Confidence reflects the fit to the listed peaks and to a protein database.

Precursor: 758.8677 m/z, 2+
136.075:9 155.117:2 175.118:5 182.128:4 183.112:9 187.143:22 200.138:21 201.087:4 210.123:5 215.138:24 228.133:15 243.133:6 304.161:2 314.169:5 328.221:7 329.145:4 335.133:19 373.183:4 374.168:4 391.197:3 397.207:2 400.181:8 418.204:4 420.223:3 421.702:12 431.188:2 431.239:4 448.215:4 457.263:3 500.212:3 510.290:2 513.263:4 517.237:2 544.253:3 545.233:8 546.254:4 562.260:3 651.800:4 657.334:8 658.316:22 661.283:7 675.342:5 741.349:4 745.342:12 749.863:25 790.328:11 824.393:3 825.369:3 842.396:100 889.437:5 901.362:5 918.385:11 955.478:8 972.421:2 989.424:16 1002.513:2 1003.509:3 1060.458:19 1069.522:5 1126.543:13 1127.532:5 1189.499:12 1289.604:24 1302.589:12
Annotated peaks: {"175.118": "y1", "187.143": "a2", "215.138": "b2", "314.169": "internal LEA", "328.221": "b3", "329.145": "internal AQE", "400.181": "internal EAAQ", "457.263": "b4", "510.290": "b5-H2O", "546.254": "y4", "651.800": "y11^2+", "661.283": "y5", "749.863": "prec-H2O^2+", "790.328": "y6", "901.362": "y7-NH3", "918.385": "y7", "989.424": "y8", "1060.458": "y9", "1189.499": "y10", "1302.589": "y11"}
Candidate peptides:
* TILEAAQEDDQQR (confidence 99%)
Mass error: +2.9 ppm | Intensity explained: 35% | Bond coverage: 9 of 12 | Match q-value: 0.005 | Neutral mass: 1515.721 Da | Residues whose order the peaks leave open: T1-I2, D10-Q12
Probable co-eluting peptide: QVYGNLPPTENER (2+), giving b2 228.133, y2 304.161, b3 391.197, y3 418.204, b4 448.215, b5 562.260, b6 675.342, y6 745.342, y7 842.396, y8 955.478, y9 1069.522, y10 1126.543, y11 1289.604

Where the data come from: Recorded for this sample: organism: Synechococcus; treatment: cyanophage infection. Proteins were digested with trypsin. Instrument: Q Exactive, HCD.